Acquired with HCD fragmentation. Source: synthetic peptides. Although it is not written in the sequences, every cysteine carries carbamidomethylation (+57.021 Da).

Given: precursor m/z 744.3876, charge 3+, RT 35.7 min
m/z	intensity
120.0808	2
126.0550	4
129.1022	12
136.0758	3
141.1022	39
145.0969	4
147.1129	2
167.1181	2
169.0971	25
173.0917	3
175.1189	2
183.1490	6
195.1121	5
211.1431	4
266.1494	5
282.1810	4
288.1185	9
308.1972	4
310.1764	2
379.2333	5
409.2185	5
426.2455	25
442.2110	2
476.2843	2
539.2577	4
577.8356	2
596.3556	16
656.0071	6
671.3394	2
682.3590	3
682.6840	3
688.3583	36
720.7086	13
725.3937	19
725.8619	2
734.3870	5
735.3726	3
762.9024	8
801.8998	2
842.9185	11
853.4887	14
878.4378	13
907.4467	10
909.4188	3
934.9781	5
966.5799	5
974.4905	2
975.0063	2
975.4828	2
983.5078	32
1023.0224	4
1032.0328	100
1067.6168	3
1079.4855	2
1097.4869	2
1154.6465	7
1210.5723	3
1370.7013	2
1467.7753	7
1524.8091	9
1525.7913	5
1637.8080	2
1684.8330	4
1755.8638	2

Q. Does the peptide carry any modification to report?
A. Negative.

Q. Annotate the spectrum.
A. {"175.1189": "y(1)", "426.2455": "y(4)", "596.3556": "y(6)", "725.3937": "y(7)", "853.4887": "y(8)", "966.5799": "y(9)", "1067.6168": "y(10)", "1154.6465": "y(11)", "577.8356": "y(11) 2+", "1467.7753": "y(14)", "734.3870": "y(14) 2+", "1524.8091": "y(15)", "762.9024": "y(15) 2+", "1684.8330": "y(16)", "842.9185": "y(16) 2+", "1755.8638": "y(17)", "878.4378": "y(17) 2+", "934.9781": "y(18) 2+", "983.5078": "y(19) 2+", "656.0071": "y(19) 3+", "1032.0328": "y(20) 2+", "688.3583": "y(20) 3+", "720.7086": "y(21) 3+", "169.0971": "b(2)", "266.1494": "b(3)", "476.2843": "b(5)", "409.2185": "y(4)-NH3", "974.4905": "y(19)-H2O 2+", "1023.0224": "y(20)-H2O 2+", "141.1022": "a(2)", "167.1181": "internal PP-CO", "183.1490": "internal PL-CO", "195.1121": "internal PP", "211.1431": "internal PL", "282.1810": "internal PLA", "308.1972": "internal PPL", "379.2333": "internal PPLA", "442.2110": "internal PLAC"}

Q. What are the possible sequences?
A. APPPLACGPSESTLKEGIPGPR [0.99]